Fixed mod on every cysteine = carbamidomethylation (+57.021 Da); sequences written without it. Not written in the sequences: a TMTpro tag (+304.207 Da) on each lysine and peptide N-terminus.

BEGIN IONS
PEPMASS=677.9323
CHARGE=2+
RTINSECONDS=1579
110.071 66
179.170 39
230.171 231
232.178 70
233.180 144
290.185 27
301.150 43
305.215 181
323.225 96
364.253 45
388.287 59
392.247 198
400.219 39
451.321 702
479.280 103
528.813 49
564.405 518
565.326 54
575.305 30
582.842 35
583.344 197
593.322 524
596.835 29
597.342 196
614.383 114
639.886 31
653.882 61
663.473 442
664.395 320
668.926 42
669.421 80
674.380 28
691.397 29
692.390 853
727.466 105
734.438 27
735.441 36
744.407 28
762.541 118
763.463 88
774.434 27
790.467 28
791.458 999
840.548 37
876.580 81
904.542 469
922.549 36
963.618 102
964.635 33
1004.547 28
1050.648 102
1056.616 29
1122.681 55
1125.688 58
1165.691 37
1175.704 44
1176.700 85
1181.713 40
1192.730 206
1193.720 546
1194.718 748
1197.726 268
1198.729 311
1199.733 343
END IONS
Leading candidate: SSNVVIK, probability 0.50 / SSNVVLK, probability 0.50
Measured neutral mass: 1353.850 Da
Peak labels under the best match: 301.150 = int SNV | 305.215 = intact tag | 364.253 = a1 | 392.247 = b1 | 400.219 = int SNVV | 451.321 = y1 | 479.280 = b2 | 564.405 = y2 | 565.326 = a3 | 593.322 = b3 | 663.473 = y3 | 664.395 = a4 | 668.926 = parent-H2O++ | 669.421 = parent-NH3++ | 674.380 = b4-H2O | 692.390 = b4 | 762.541 = y4 | 763.463 = a5 | 774.434 = b5-NH3 | 791.458 = b5 | 876.580 = y5 | 904.542 = b6 | 963.618 = y6

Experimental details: organism=Homo sapiens. Recorded for this sample: material: cells. The proteins underwent trypsin digestion. For these spectra the fragmentation method was HCD.